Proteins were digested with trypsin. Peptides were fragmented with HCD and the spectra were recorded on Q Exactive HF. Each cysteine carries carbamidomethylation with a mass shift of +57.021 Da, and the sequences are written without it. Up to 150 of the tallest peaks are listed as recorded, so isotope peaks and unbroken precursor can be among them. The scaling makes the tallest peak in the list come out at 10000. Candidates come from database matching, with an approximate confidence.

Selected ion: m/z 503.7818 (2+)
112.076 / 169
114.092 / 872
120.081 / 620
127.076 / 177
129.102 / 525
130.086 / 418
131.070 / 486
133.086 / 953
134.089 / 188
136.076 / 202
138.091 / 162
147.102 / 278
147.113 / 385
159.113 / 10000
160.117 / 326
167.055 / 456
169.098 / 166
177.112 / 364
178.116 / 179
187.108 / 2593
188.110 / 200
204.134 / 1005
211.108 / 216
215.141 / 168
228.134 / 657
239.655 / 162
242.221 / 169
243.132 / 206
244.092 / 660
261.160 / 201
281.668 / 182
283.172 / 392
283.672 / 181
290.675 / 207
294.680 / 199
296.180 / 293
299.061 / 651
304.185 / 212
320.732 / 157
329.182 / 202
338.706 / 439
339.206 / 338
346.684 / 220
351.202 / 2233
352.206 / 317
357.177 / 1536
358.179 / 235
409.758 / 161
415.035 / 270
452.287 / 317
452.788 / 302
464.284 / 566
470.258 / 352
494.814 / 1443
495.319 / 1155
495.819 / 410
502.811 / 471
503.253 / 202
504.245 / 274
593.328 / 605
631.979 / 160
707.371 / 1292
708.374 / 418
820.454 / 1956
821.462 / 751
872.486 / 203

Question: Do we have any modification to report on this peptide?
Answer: Negative.

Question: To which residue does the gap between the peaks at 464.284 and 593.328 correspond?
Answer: It works out to 129.044, which fits glutamate (E) (residue mass 129.043).

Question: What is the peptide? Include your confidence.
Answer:
1) SVLNEIFGK: 99%

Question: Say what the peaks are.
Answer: y1 at 147.11, y2 at 204.13, y3 at 351.20, y4 at 464.28, y5 at 593.33, y6 at 707.37, y7 at 820.45, b2 at 187.11, y1-H2O at 129.10, y1-NH3 at 130.09, b2-H2O at 169.10, a2 at 159.11, EI-CO internal at 215.14, LN internal at 228.13, EI internal at 243.13, NE internal at 244.09, IF internal at 261.16, LNE internal at 357.18, LNEI internal at 470.26, NEIF internal at 504.25, immonium F at 120.08, a2 M+1 at 160.12, b2 M+1 at 188.11, y3 M+1 at 352.21, LNE internal M+1 at 358.18, y6 M+1 at 708.37, y7 M+1 at 821.46

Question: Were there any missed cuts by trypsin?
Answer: It has none.

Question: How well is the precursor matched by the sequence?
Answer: The mass error is -0.4 ppm, as the calculated m/z is 503.7820.

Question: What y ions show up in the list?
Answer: y1, y2, y3, y4, y5, y6 and y7.

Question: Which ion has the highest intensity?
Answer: The identity of the m/z 159.113 peak is a2: the first 2 residues (SV), charge 1+, minus CO.